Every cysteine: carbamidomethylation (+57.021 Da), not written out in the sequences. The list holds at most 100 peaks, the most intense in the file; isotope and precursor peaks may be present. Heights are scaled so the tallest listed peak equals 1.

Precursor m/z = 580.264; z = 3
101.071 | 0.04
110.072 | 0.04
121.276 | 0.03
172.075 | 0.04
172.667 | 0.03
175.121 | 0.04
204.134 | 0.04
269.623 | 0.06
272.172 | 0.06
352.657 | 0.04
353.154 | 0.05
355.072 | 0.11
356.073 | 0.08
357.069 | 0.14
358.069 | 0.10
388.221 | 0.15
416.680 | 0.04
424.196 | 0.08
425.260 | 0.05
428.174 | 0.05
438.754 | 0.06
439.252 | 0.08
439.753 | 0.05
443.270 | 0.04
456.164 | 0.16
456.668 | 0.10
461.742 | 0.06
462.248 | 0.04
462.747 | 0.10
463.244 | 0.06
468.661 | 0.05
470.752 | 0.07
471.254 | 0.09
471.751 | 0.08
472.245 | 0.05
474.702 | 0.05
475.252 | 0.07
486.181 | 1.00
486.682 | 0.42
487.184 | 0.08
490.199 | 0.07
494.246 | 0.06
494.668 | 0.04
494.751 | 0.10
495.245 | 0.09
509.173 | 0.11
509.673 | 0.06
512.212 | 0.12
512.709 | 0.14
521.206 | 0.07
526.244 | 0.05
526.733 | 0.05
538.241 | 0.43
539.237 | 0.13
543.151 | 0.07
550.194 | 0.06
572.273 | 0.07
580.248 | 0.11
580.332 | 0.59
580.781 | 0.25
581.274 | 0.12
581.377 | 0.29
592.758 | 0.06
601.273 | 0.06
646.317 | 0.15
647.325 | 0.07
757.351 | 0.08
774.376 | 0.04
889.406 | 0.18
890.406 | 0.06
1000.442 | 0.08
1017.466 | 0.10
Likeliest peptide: HGTQNPSQDQGNSPSGK
Probability correct: 99%
PTMs: none | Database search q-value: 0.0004 | Taxon: Homo sapiens | Observed mass: 1737.770 Da | Termini: one end was not made by the enzyme | Residues whose order the peaks leave open: H1-Q4, P6-S7, G11-N12, P14-S15, G16-K17
Fragment ions: 101.071 (imm. Q); 110.072 (imm. H); 204.134 (y2); 269.623 (b5^2+); 352.657 (b7-H2O^2+); 353.154 (b7-NH3^2+); 388.221 (y4); 424.196 (b4); 474.702 (b9-NH3^2+); 475.252 (y5); 521.206 (b5-NH3); 538.241 (b5); 572.273 (y6-NH3); 592.758 (y12-NH3^2+); 601.273 (y12^2+); 646.317 (y7); 647.325 (y7 isotope); 757.351 (y8-NH3); 774.376 (y8); 889.406 (y9); 890.406 (y9 isotope); 1000.442 (y10-NH3); 1017.466 (y10)

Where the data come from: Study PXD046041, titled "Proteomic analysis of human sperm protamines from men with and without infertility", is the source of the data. The analysed material came from Homo sapiens. Sample conditions: material: sperm; extract: acid-extracted protamines, gel bands of protamine 1 and 2. The protein sample was treated with trypsin for digestion. Mass spectrometer used: Orbitrap Fusion Lumos.